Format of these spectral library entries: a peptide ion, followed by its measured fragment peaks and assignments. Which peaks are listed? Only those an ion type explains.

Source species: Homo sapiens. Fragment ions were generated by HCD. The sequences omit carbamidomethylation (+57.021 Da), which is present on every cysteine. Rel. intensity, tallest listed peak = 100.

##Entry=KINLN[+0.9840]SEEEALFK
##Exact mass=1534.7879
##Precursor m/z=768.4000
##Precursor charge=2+
Mass,relative abundance,label
120.08,24,F immonium
129.10,100,y1-H2O
130.09,18,y1-NH3
147.11,20,y1
200.14,14,int. IN-CO
201.12,5,int. LN[+0.9840]-CO
214.19,6,a2
224.18,12,b2-H2O
225.16,2,b2-NH3
228.13,20,int. IN
229.12,5,int. LN[+0.9840]
241.08,3,int. EE-H2O
242.19,6,b2
259.09,2,int. EE
276.17,9,y2-H2O
294.18,35,y2
338.22,5,b3-H2O
339.20,11,b3-NH3
356.23,3,b3
407.27,11,y3
441.32,8,a4
452.29,6,b4-NH3
469.31,7,b4
478.30,19,y4
567.32,2,b5-NH3
584.34,11,b5
607.35,2,y5
736.39,3,y6
865.43,3,y7
952.47,26,y8
1058.50,2,b9
1067.49,31,y9
1129.54,6,b10
1180.58,3,y10
1294.62,11,y11
1407.70,3,y12
Conf.: 99%

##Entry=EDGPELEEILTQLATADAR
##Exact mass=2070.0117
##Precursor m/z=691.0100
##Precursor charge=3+
Mass,relative abundance,label
175.12,26,y1
246.16,100,y2
284.12,6,int. GPE
361.18,7,y3
432.22,16,y4
510.18,12,b5-H2O
533.27,40,y5
586.30,13,y6-H2O
604.31,67,y6
717.39,35,y7
763.41,18,y14-H2O++
845.45,14,y8
899.36,10,b8
946.50,6,y9
994.45,5,b9-H2O
Conf.: 99%